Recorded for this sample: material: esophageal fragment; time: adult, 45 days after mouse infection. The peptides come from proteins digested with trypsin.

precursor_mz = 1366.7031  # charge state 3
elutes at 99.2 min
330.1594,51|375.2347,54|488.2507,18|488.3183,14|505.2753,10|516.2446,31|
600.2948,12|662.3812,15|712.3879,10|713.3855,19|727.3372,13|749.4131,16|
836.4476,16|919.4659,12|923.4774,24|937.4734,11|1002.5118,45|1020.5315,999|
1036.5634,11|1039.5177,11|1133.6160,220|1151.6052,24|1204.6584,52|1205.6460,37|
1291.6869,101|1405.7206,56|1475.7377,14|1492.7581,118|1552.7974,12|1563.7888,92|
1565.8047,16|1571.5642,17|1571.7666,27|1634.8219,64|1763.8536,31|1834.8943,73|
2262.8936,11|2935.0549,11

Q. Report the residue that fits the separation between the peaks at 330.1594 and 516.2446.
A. Gap: 186.0852 | Match: tryptophan (W) | Residue mass: 186.0793

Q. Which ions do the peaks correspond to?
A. y3 (375.23), y4 (488.32), y6 (662.38), y7 (749.41), y8 (836.45), y9 (923.48), y10 (1020.53), y11 (1133.62), y12 (1204.66), y13 (1291.69), y14 (1405.72), y15 (1492.76), y16 (1563.79), y17 (1634.82), y18 (1763.85), y19 (1834.89), b3 (330.16), b4 (516.24), b6 (727.34), b8 (937.47), b10 (1151.61), y10-H2O (1002.51), y15-NH3 (1475.74), b8-H2O (919.47), a4 (488.25)

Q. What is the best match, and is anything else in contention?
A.
1. TIDWPNPLTLSEAILSEQAAIAEAASNSALPSSSSSILSR | 99%

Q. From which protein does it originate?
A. Uncharacterized protein (G4M0C1), residues 31 to 70.

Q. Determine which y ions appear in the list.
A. y3, y4, y6, y7, y8, y9, y10, y11, y12, y13, y14, y15, y16, y17, y18 and y19.

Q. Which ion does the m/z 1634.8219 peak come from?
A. The peak at m/z 1634.8219 is y17: the last 17 residues (AASNSALPSSSSSILSR), charge 1+.

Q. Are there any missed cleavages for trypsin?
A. No missed cleavages.